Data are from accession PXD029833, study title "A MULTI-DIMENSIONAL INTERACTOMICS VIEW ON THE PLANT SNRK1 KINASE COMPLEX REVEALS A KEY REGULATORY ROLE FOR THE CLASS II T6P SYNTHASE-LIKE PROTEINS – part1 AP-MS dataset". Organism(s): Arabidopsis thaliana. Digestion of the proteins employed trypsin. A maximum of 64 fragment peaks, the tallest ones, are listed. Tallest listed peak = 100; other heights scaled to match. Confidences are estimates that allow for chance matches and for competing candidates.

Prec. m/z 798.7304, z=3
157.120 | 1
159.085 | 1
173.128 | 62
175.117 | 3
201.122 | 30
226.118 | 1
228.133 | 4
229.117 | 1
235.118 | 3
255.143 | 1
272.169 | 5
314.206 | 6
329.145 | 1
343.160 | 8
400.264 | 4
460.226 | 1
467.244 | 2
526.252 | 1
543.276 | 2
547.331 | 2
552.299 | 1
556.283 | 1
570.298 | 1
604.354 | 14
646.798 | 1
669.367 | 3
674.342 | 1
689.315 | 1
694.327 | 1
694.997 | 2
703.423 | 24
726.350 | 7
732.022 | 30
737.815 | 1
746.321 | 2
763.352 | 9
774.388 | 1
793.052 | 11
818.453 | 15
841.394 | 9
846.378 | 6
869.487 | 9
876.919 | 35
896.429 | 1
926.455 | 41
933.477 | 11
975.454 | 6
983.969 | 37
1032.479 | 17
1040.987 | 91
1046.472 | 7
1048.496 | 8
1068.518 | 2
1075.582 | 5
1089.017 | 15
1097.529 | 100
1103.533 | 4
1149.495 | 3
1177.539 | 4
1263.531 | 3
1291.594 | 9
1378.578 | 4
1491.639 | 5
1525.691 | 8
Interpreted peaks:
a2: 173.13
y1: 175.12
b2: 201.12
int LN: 228.13
int PH: 235.12
y2-NH3: 255.14
y2: 272.17
b3: 314.21
int NDV: 329.15
int LND: 343.16
y3: 400.26
y8(2+): 467.24
b5-NH3: 526.25
b5: 543.28
y4: 547.33
b10(2+): 552.30
y5: 604.35
y18(3+): 694.33
y6: 703.42
y19(3+): 732.02
y13(2+): 763.35
precursor-NH3(3+): 793.05
y7: 818.45
y14(2+): 841.39
b15(2+): 846.38
b8: 869.49
y15(2+): 876.92
y16(2+): 926.46
y8: 933.48
y17-NH3(2+): 975.45
y17(2+): 983.97
y18-NH3(2+): 1032.48
y18(2+): 1040.99
y9: 1048.50
y19-NH3(2+): 1089.02
y19(2+): 1097.53
y10: 1177.54
y11: 1291.59
y13: 1525.69
Top hit: SILNDVARPHNEDDDVGFKPR
Assignment confidence: 0.99
PTMs: none; Elemental formula: C102H160N32O35; Monoisotopic mass: 2393.1724 Da; Precursor mass error: -1.3 ppm; Intensity explained: 91%; Backbone bonds with an ion: 18 of 20; Precursor neutral mass: 2393.169 Da